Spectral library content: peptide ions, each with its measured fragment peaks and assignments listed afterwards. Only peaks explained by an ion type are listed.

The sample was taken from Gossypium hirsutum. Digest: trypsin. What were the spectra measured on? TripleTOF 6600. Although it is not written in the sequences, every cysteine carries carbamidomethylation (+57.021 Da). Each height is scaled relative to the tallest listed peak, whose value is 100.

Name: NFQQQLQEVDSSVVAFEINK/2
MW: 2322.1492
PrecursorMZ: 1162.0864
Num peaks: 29
101.072 28 immonium Q
234.120 12 a2
261.153 43 y2
370.207 11 int QQL
374.238 33 y3
385.185 13 int QQQ
390.176 34 b3
503.283 42 y4
518.236 41 b4
629.268 14 b5-NH3
646.300 53 b5
650.345 37 y5
721.390 90 y6
742.346 20 b6-NH3
759.378 55 b6
820.455 64 y7
887.432 34 b7
919.523 17 y8
967.492 11 y17++
999.466 13 b8-NH3
1006.568 16 y9
1016.474 25 b8
1031.541 19 y18++
1093.608 29 y10
1115.562 34 b9
1208.613 100 y11
1307.681 65 y12
1418.720 13 y13-H2O
1436.729 81 y13
Match confidence: almost certain

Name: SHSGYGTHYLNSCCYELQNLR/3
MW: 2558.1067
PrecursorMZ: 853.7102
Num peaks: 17
110.071 12 immonium H
197.105 11 a2
225.099 82 b2
530.305 14 y4
772.439 12 y6
827.333 22 b8
848.043 28 parent-NH3+++
935.490 18 y7
990.413 26 b9
1095.517 15 y8
1103.481 13 b10
1217.531 14 b11
1342.593 10 y10
1456.638 16 y11
2247.971 26 y18
2317.981 15 y19-NH3
2335.012 100 y19
Match confidence: almost certain